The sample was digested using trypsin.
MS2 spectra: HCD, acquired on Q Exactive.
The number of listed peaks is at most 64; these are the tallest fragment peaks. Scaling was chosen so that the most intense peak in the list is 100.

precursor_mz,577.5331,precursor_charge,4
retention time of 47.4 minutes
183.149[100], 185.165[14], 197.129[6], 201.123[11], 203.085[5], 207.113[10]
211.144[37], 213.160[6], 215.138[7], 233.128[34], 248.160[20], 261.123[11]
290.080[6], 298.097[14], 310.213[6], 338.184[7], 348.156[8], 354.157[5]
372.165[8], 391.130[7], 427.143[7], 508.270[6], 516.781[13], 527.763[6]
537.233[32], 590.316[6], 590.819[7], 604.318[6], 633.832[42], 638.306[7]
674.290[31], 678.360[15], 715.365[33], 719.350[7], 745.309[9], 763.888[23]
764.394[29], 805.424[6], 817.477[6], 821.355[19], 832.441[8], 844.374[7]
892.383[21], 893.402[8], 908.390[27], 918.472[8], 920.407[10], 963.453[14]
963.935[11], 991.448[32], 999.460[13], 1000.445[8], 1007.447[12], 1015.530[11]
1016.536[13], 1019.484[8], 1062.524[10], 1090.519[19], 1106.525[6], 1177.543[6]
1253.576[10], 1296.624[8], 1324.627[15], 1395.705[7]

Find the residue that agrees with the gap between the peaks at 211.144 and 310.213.
A gap of 99.069 fits valine (V), residue mass 99.068.

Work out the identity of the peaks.
a2+	183.149
b2+	211.144
y4+	537.233
y5+	674.290
y7+	908.390
y2+	248.160
y6+	821.355
y17++	999.460
y8+	1007.447
y16++	963.935
int(SFH)	372.165
int(C(+57.02)ET)	391.130
b10++	527.763
y9+	1106.525
b3+	310.213
int(SFH-H2O)	354.157

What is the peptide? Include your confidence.
PIVAGDESREFVVSFHC(+57.02)ETK (99%)

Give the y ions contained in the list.
y2, y4, y5, y6, y7, y8, y9, y16 and y17.

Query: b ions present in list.
b2, b3 and b10.